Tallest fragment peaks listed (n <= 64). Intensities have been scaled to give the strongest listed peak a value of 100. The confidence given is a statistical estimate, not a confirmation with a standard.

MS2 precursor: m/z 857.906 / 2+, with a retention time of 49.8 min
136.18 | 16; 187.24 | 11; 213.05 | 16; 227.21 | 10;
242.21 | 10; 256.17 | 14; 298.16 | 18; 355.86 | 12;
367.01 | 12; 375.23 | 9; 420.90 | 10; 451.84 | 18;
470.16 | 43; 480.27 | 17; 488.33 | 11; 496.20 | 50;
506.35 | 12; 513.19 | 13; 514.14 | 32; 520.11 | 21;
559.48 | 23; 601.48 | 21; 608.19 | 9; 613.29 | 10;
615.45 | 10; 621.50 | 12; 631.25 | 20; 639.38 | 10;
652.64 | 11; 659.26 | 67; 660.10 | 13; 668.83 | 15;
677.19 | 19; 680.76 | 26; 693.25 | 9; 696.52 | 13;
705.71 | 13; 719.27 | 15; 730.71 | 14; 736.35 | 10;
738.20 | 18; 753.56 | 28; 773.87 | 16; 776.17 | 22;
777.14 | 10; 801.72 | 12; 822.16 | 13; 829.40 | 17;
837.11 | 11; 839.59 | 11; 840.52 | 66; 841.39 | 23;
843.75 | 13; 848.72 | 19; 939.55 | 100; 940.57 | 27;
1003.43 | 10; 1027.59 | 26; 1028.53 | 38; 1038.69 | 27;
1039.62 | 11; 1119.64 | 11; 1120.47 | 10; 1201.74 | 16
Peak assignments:
136.18,imm Y
213.05,a2
420.90,y8++
470.16,y9++
488.33,y4
496.20,b5-H2O
514.14,b5
520.11,y10++
559.48,y5
601.48,y11++
659.26,b6-H2O
660.10,b6-H2O 13C
677.19,b6
696.52,y6
736.35,y7-NH3
738.20,y14++
753.56,y7
840.52,y8
841.39,y8 13C
939.55,y9
940.57,y9 13C
1038.69,y10
1039.62,y10 13C
1201.74,y11
Shortlist: {"[Gln->pyro-Glu]-QEDGTYVVSGHAELAR": 0.99}
Modifications: cyclisation to pyroglutamate on the N-terminus
Molecular formula: C73H111N21O27
Monoisotopic mass: 1713.7958 Da
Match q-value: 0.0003
Organism: Methylorubrum extorquens
Observed mass: 1713.797 Da
Residues the ladder does not order: Q1-E2, D3-T5, E13-R16

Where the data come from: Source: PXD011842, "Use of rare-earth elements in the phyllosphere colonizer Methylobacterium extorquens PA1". Source species: Methylorubrum extorquens PA1. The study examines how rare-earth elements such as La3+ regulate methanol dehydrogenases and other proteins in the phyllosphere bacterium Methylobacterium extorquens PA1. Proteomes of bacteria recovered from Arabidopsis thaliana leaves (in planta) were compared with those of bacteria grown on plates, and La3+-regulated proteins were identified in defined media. The sample: strain: PA1; material: bacterial cells. Digestion was done with trypsin. The measurements used Orbitrap Fusion as the mass spectrometer and HCD for fragmentation. The fragment scans are low resolution (about ±0.5 m/z).